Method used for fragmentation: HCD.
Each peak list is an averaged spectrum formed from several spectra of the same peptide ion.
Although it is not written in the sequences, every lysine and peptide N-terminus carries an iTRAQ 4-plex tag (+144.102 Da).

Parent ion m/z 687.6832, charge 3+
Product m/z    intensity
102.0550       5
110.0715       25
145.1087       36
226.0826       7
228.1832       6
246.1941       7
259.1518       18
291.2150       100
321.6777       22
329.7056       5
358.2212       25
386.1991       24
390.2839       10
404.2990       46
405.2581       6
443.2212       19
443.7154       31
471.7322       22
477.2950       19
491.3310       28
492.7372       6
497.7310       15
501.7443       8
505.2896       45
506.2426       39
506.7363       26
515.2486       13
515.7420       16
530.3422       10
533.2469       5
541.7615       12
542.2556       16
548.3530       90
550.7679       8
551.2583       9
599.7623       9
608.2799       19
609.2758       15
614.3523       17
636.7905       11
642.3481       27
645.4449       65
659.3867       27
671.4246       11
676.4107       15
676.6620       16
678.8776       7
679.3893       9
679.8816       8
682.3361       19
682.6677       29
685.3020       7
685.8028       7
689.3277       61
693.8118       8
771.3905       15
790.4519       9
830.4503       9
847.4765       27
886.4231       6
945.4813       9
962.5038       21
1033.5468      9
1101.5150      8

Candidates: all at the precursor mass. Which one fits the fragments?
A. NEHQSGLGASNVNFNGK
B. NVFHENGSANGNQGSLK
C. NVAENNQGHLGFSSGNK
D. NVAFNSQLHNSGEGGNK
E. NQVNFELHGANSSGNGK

Choice B (NVFHENGSANGNQGSLK).

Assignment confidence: 99%
Assigned peaks:
291.2150: y(1)
548.3530: y(4)
404.2990: y(2)
505.2896: b(3)
506.2426: b(8)-H2O++
145.1087: whole tag
491.3310: y(3)
659.3867: y(5)-NH3
642.3481: b(4)
847.4765: y(7)
506.7363: b(8)-NH3++
110.0715: imm H
358.2212: b(2)
386.1991: b(5)++
471.7322: b(7)++
321.6777: b(4)++
443.2212: b(6)++
477.2950: a(3)
259.1518: b(1)
614.3523: a(4)
515.7420: b(8)++ 13C
542.2556: b(9)-NH3++
771.3905: b(5)
676.4107: y(5)
515.2486: b(8)++
541.7615: b(9)-H2O++
530.3422: y(4)-H2O
790.4519: y(6)
830.4503: y(7)-NH3
550.7679: b(9)++
329.7056: y(5)-H2O++
102.0550: imm E